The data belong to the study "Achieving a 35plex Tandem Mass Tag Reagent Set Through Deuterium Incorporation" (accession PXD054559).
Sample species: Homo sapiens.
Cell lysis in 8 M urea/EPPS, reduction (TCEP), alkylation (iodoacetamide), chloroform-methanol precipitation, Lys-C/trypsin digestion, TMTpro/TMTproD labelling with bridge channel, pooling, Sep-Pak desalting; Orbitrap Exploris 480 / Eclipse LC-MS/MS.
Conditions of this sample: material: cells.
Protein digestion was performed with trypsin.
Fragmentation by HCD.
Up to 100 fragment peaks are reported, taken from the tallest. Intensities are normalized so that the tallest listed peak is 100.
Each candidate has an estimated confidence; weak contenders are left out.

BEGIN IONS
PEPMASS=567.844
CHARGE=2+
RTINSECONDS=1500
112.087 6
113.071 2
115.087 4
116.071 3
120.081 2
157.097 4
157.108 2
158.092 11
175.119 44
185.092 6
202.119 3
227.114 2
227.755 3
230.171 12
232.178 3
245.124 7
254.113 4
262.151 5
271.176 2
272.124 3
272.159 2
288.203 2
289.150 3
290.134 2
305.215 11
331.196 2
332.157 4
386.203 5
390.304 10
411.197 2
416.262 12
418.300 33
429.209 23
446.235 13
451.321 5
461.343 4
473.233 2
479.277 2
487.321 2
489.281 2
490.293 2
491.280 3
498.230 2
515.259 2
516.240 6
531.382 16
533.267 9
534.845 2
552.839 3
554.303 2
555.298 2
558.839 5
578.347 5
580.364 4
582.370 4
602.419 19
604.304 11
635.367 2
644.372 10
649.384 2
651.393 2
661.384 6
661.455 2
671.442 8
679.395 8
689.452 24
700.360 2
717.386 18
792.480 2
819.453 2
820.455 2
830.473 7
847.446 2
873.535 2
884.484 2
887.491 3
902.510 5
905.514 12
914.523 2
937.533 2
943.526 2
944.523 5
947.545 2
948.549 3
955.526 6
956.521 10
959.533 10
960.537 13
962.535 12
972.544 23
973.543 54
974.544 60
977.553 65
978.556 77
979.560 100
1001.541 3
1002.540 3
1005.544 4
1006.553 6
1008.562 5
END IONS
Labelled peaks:
175.119  y1
262.151  y2
446.235  y4
533.267  y5
604.304  y6
717.386  y7
418.300  b1
531.382  b2
602.419  b3
689.452  b4
873.535  b6
157.108  y1-H2O
158.092  y1-NH3
245.124  y2-NH3
332.157  y3-NH3
429.209  y4-NH3
515.259  y5-H2O
516.240  y5-NH3
700.360  y7-NH3
671.442  b4-H2O
390.304  a1
661.455  a4
558.839  prec-H2O++
254.113  int SPS-H2O
272.124  int SPS
272.159  int LAS
112.087  imm R-NH3
305.215  cleaved tag
Top hit: [TMTpro]-LLASPSSR
Confidence: 99%
Modified residues: a TMTpro tag on the N-terminus; Calculated monoisotopic mass: 1133.6729 Da; Matched intensity: 32%; Bonds covered: 6 of 7; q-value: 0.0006; Protein match: Condensin complex subunit 2 (NCAPH, Q15003); Location: 84-91; Order taken from the database: P5-S6